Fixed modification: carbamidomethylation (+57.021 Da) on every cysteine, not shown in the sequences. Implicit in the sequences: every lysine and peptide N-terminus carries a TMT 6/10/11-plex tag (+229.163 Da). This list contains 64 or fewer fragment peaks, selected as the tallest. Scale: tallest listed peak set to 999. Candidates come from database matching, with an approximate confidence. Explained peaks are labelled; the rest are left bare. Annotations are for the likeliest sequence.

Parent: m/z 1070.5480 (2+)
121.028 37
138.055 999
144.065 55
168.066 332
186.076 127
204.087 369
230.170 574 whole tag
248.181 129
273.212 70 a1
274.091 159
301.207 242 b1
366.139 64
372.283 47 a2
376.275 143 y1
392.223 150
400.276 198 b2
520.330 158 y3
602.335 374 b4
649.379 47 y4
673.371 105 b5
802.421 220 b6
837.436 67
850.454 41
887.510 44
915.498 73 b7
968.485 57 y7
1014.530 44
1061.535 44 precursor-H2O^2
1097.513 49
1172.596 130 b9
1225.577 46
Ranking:
1) AVSDAELQEMSTEGSK, probability 0.99
PTMs: only the fixed ones
Organism: Felis catus
Order taken from the database: S3-D4, Q8-E9, M10-T12, G14-S15

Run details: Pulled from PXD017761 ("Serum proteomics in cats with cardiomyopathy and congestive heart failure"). The sample was prepared from Felis catus. Cleavage enzyme: trypsin. Which instrument? Q Exactive.